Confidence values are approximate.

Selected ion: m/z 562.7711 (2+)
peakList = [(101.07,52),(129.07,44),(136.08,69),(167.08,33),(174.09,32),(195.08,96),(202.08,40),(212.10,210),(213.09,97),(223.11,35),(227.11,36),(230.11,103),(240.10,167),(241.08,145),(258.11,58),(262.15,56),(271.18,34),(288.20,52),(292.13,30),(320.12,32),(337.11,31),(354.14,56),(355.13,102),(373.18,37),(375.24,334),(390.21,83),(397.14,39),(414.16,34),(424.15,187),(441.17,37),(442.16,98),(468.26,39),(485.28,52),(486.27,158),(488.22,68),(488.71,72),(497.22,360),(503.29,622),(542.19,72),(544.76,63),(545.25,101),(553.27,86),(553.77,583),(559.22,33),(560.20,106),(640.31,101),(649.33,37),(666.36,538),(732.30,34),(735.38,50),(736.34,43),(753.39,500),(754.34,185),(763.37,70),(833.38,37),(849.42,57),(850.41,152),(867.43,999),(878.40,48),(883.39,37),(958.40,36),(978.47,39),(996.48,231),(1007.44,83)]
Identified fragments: 288.20: y2; 375.24: y3; 503.29: y4; 666.36: y5; 753.39: y6; 867.43: y7; 996.48: y8; 258.11: b2; 497.22: b8 2+; 271.18: y2-NH3; 485.28: y4-H2O; 486.27: y4-NH3; 649.33: y5-NH3; 735.38: y6-H2O; 849.42: y7-H2O; 850.41: y7-NH3; 978.47: y8-H2O; 240.10: b2-H2O; 241.08: b2-NH3; 354.14: b3-H2O; 355.13: b3-NH3; 441.17: b4-H2O; 442.16: b4-NH3; 732.30: b6-H2O; 488.22: b8-H2O 2+; 488.71: b8-NH3 2+; 101.07: a1; 230.11: a2; 553.77: prec-H2O 2+; 174.09: internal-NS-CO; 202.08: internal-NS; 292.13: internal-YQ; 136.08: Y immonium
Shortlist:
1) QENSYQSRL 99%
Calculated mass: 1123.5258 Da | Error: +1.6 ppm | Backbone bonds with an ion: 8 of 8 | From protein: Laminin subunit gamma-2 (LAMC2, Q13753) | Residues: 687-695

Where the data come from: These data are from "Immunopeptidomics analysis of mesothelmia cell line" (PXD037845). This sample is of Homo sapiens origin. Protease digestion: not performed. The measurements were made on Orbitrap Fusion.